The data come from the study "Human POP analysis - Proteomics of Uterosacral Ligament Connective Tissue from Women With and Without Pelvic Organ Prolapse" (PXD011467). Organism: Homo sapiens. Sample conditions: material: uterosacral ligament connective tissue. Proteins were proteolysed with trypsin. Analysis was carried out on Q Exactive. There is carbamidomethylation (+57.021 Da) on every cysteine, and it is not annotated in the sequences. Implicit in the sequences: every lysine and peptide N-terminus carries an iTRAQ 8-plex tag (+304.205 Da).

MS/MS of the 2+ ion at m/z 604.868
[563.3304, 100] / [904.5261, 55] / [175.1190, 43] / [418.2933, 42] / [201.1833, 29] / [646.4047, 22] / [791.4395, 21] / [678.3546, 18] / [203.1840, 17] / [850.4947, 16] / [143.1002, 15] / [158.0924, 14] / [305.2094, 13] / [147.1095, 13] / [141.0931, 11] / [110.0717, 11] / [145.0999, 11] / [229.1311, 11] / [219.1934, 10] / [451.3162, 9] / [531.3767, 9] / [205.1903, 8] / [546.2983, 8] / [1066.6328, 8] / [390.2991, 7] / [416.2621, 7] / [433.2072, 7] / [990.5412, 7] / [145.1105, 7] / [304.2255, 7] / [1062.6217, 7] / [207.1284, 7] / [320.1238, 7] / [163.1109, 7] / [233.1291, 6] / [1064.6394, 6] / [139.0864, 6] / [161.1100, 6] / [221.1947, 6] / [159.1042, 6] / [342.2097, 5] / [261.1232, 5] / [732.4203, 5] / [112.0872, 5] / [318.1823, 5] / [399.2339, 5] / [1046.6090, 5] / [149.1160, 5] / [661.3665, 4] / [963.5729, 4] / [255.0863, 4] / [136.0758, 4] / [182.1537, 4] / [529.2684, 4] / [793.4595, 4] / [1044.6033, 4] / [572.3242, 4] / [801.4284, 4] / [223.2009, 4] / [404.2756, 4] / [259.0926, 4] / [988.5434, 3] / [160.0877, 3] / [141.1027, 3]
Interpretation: LIDFGLAR
Assignment confidence: 80%
Close rivals: ILDFGLAR, 15%
Observed mass: 1207.721 Da
Fragment annotation, taking the likeliest candidate:
ion	m/z
y5	563.33
y1	175.12
b1	418.29
b3	646.40
y7	791.44
y6	678.35
b5	850.49
y1-NH3	158.09
whole tag	305.21
y2-NH3	229.13
b2	531.38
y5-NH3	546.30
a1	390.30
y4	416.26
IDFG internal	433.21
DFG internal	320.12
y3-NH3	342.21
imm(R-NH3)	112.09
FGL internal	318.18
y4-NH3	399.23
b6	963.57